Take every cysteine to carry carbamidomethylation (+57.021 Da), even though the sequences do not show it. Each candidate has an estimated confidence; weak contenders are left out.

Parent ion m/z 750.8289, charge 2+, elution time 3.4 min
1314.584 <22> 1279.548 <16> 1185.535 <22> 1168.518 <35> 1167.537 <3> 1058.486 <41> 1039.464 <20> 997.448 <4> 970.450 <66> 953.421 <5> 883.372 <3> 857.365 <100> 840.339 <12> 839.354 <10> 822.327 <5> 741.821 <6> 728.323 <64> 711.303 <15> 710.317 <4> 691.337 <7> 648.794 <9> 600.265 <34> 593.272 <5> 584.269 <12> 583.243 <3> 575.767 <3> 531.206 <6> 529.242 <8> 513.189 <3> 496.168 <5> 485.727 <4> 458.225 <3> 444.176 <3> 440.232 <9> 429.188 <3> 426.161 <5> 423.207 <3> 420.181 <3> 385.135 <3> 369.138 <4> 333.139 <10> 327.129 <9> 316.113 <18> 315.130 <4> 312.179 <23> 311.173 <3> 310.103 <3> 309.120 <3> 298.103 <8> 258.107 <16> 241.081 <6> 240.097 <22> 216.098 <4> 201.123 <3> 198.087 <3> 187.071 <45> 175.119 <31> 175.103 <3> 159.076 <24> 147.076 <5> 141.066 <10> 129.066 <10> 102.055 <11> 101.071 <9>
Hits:
1. GEEQSLEQCQHR - very strong
Modified residues: only the fixed ones
Calculated mass: 1499.6423 Da
Error: +0.6 ppm
Intensity explained: 82%
Bond coverage: 10 of 11
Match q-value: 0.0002
Precursor neutral mass: 1499.643 Da
Fragment matches:
y6 857.365
y7 970.450
y5 728.323
b2 187.071
y9-NH3 1168.518
y4 600.265
y1 175.119
a2 159.076
y2 312.179
y10 1314.584
y9 1185.535
int(EQ-H2O) 240.097
y8-H2O 1039.464
b3 316.113
int(EQ) 258.107
y5-NH3 711.303
y6-NH3 840.339
y9-H2O++ 584.269
immonium E 102.055
y6-H2O 839.354
y3 440.232
immonium Q 101.071
y10-H2O++ 648.794
y8++ 529.242
b3-H2O 298.103
b5 531.206
precursor-H2O++ 741.821
y7-NH3 953.421
b4-H2O 426.161
y9++ 593.272
y7++ 485.727
int(QS) 216.098
int(SL) 201.123
b8-H2O 883.372
y6-H2O++ 420.181
int(QS-H2O) 198.087
b4 444.176
y4-NH3 583.243
y6++ 429.188
int(EQSL) 458.225
y9-H2O 1167.537
y3-NH3 423.207
b5-H2O 513.189

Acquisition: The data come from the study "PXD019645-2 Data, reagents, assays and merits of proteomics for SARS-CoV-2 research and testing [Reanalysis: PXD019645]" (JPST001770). Digestion was done with trypsin. Note that the instrument was Orbitrap Fusion Lumos.